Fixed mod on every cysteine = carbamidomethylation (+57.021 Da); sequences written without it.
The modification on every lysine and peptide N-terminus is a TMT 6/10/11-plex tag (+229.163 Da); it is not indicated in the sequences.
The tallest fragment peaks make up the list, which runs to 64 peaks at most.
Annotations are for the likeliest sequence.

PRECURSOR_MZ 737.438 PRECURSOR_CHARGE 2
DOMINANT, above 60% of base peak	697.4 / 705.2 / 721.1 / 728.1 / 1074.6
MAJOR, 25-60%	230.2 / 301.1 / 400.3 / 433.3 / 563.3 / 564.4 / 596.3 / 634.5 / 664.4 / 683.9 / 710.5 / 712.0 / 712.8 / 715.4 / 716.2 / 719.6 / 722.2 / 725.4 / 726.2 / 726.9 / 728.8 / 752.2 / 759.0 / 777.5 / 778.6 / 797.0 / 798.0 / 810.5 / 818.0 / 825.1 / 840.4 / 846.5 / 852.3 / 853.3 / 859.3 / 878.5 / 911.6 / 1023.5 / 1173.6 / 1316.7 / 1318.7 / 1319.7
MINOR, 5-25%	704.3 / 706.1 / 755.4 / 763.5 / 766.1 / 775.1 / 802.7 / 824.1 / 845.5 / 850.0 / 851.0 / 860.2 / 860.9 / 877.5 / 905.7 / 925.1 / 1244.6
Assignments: 433.3 (y2 +GK) | 596.3 (y3 +Y) | 697.4 (y4 +T) | 810.5 (y5 +L) | 911.6 (y6 +T) | 1074.6 (y7 +Y) | 1173.6 (y8 +V) | 301.1 (b1 +A) | 400.3 (b2 +V) | 563.3 (b3 +Y) | 664.4 (b4 +T) | 777.5 (b5 +L) | 878.5 (b6 +T) | 1023.5 (b7-H2O) | 728.8 (p-H2O(2+))
Best hit: AVYTLTYGK (99%)
Molecular formula: C64[13C]8H114N12[15N]2O18 | Calculated mass: 1472.8645 Da | Protein match: Disco-interacting protein 2 homolog A (DIP2A, Q14689) | Location: 361-369 | Order not shown by the fragments: G8-K9

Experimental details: The analysed material came from Homo sapiens. Proteolysis: trypsin. Instrument = Orbitrap Fusion; fragmentation = CID. Expect fragment mass errors of up to 0.5 m/z.